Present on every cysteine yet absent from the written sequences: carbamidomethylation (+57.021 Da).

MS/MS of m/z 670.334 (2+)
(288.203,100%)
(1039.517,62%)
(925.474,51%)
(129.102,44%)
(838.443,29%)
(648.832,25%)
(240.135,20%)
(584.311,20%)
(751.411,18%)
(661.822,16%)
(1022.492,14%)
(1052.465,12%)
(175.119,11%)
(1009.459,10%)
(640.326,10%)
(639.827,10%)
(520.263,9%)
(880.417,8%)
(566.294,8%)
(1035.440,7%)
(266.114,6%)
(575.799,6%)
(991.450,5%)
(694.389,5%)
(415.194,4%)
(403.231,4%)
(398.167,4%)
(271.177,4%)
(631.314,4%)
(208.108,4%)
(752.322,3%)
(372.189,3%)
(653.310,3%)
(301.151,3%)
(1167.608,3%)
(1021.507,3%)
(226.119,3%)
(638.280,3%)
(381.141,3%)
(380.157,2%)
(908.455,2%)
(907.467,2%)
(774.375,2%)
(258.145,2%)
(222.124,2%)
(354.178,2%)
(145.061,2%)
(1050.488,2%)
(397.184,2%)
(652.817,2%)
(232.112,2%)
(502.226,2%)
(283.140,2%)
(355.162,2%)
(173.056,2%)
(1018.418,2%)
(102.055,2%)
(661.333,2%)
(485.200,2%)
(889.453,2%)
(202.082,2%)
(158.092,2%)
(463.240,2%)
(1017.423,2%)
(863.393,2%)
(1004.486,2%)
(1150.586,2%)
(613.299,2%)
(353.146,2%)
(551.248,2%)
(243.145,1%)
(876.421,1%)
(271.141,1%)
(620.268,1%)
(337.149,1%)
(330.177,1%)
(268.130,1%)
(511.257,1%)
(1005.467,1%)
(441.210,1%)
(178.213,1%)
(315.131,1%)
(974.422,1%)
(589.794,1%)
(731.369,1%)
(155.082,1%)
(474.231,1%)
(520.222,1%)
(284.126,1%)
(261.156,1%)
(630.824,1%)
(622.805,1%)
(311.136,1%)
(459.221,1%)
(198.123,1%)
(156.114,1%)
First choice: (+42.01)-EKNSSGKYDLR selected as M+1 90%
Modified residues: acetylation on the N-terminus
Formula: C56H91N17O21
Calculated monoisotopic mass: 1337.6575 Da
Share of listed intensity explained: 57%
Backbone bonds with an ion: 10 of 10
Explained peaks:
m/z 288.203: y2
m/z 1039.517: y9
m/z 925.474: y8
m/z 838.443: y7
m/z 584.311: y10^2
m/z 751.411: y6
m/z 1022.492: y9-NH3
m/z 175.119: y1
m/z 520.263: y9^2
m/z 566.294: y4
m/z 575.799: y10-NH3^2
m/z 694.389: y5
m/z 403.231: y3
m/z 271.177: y2-NH3
m/z 1167.608: y10
m/z 1021.507: y9-H2O
m/z 908.455: y8-NH3
m/z 907.467: y8-H2O
m/z 145.061: internal-SG
m/z 102.055: Imm-E
m/z 202.082: internal-NS
m/z 158.092: y1-NH3
m/z 463.240: y8^2
m/z 1150.586: y10-NH3
m/z 243.145: internal-KN
m/z 330.177: internal-KNS
m/z 511.257: y9-H2O^2

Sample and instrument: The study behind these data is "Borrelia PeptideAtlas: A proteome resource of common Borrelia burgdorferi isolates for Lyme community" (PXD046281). Source organism: Borreliella burgdorferi. Conditions of this sample: run type: fraction series; strain: B31-5A4; extract: total proteome, high pH reversed-phase fractionation; fraction: fraction 8.